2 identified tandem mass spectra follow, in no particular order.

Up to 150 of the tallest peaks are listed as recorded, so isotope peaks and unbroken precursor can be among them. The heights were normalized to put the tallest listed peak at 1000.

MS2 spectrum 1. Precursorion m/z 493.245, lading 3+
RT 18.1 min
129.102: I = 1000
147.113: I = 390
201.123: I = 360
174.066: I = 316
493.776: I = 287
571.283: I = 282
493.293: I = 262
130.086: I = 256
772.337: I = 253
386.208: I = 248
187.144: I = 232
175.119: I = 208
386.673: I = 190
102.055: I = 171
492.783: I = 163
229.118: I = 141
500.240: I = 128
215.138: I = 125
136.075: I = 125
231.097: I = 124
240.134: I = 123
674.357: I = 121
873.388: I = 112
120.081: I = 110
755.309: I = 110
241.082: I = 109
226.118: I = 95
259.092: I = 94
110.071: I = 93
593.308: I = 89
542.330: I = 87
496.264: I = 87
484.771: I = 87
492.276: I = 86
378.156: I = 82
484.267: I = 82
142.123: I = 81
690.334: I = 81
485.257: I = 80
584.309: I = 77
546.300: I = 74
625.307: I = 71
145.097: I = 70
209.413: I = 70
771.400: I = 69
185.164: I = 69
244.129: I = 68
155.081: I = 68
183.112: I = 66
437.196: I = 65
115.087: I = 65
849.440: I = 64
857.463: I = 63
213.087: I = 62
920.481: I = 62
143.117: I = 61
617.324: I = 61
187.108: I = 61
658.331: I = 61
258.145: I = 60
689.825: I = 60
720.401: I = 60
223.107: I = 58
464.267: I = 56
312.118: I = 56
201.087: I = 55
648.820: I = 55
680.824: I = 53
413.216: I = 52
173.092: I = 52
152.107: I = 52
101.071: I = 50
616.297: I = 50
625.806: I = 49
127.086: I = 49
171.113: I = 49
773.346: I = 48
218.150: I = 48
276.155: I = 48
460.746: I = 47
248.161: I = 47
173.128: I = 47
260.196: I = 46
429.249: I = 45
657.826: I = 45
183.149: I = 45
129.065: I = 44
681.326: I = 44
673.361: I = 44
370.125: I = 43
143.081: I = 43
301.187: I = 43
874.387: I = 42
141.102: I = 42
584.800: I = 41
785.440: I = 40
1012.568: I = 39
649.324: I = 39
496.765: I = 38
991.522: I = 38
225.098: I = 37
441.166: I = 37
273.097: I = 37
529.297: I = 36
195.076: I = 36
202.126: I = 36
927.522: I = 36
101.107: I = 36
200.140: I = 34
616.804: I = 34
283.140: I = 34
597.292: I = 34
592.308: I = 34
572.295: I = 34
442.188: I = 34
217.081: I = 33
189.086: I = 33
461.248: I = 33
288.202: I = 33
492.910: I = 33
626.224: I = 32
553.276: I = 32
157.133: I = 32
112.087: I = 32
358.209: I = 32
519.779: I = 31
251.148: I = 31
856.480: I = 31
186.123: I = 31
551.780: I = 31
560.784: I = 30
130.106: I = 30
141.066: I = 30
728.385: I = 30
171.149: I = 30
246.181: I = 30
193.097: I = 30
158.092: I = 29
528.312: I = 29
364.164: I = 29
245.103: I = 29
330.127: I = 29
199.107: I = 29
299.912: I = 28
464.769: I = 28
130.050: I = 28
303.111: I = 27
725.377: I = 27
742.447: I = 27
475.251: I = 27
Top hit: VEEEAAQ(+0.98)KNM(+15.99)ALK
Certainty: fairly confident
Other contenders: VEEEAAQKN(+0.98)M(+15.99)ALK - doubtful
Fragment ions under the best match: 147.11 = y1, 260.20 = y2, 592.31 = y5, 720.40 = y6, 849.44 = y7, 920.48 = y8, 460.75 = y8^2+, 991.52 = y9, 496.26 = y9^2+, 560.78 = y10^2+, 625.31 = y11^2+, 689.83 = y12^2+, 229.12 = b2, 129.10 = y1-H2O, 130.09 = y1-NH3, 528.31 = y5-CH4SO, 927.52 = y9-CH4SO, 464.27 = y9-CH4SO^2+, 551.78 = y10-H2O^2+, 593.31 = y11-CH4SO^2+, 616.30 = y11-H2O^2+, 657.83 = y12-CH4SO^2+, 680.82 = y12-H2O^2+, 201.12 = a2, 101.11 = immonium K, 102.06 = immonium E, 130.11 = y1-H2O iso1, 202.13 = a2 iso1, 461.25 = y8^2+ iso1, 464.77 = y9-CH4SO^2+ iso1, 496.77 = y9^2+ iso1, 616.80 = y11-H2O^2+ iso1, 625.81 = y11^2+ iso1, 658.33 = y12-CH4SO^2+ iso1, 681.33 = y12-H2O^2+ iso1

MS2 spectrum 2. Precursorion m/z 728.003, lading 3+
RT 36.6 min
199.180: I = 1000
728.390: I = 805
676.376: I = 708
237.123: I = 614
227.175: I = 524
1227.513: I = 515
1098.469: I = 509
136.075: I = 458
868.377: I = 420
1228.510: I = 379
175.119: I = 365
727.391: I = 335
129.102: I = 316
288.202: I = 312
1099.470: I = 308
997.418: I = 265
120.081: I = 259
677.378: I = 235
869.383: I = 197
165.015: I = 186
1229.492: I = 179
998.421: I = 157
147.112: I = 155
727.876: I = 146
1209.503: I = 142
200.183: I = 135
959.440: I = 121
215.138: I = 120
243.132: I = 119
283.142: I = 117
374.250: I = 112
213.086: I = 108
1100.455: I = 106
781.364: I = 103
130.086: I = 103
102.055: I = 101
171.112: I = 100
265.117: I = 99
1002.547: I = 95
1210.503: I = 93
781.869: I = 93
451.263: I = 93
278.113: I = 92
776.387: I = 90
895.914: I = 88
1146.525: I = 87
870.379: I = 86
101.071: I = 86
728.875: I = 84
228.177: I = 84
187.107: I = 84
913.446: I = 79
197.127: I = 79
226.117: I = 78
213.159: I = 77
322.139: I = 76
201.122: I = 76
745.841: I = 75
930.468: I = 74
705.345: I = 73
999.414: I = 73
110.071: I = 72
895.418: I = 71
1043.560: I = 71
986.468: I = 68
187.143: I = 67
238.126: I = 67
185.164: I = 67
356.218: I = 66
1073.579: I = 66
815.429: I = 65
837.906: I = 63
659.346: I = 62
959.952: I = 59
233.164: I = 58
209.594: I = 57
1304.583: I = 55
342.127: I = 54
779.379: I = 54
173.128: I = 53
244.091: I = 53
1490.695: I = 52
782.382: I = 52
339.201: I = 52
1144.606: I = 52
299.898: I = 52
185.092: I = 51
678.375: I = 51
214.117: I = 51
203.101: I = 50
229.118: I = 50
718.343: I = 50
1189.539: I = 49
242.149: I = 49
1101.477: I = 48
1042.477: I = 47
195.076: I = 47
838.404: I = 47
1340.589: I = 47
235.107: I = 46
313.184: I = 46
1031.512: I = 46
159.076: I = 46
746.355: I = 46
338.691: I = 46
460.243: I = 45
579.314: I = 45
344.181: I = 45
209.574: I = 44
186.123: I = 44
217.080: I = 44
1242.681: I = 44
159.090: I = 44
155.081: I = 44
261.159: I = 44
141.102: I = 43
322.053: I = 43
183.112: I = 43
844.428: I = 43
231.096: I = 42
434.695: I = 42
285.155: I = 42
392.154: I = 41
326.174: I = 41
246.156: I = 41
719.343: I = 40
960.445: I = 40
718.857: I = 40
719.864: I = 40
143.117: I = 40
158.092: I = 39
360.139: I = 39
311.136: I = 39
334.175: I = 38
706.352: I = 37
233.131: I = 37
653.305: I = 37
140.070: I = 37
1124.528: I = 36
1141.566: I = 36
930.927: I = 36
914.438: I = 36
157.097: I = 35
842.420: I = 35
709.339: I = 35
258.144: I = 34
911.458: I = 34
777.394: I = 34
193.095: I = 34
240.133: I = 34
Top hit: TYGADLASVDFQ(+0.98)HASEDARK
Certainty: confident
Fragment ions: 147.11 = y1, 374.25 = y3, 705.35 = y6, 776.39 = y7, 913.45 = y8, 1304.58 = y11, 1490.70 = y13, 745.84 = y13^2+, 781.36 = y14^2+, 837.91 = y15^2+, 895.42 = y16^2+, 959.44 = y18^2+, 265.12 = b2, 322.14 = b3, 129.10 = y1-H2O, 130.09 = y1-NH3, 237.12 = a2, 240.13 = internal-ASV-H2O, 244.09 = internal-GAD, 258.14 = internal-ASV, 102.06 = immonium E, 110.07 = immonium H, 120.08 = immonium F, 136.08 = immonium Y, 238.13 = a2 iso1, 706.35 = y6 iso1, 777.39 = y7 iso1, 781.87 = y14^2+ iso1, 838.40 = y15^2+ iso1, 895.91 = y16^2+ iso1

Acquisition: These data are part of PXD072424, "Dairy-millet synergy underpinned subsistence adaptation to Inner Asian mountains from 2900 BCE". Species sampled: Homo sapiens. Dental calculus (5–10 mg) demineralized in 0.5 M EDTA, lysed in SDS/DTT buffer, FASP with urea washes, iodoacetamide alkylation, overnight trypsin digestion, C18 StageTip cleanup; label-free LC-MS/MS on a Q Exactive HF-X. The sample: material: dental calculus; extract: EDTA demineralization, FASP tryptic digest. Proteolysis was carried out with trypsin.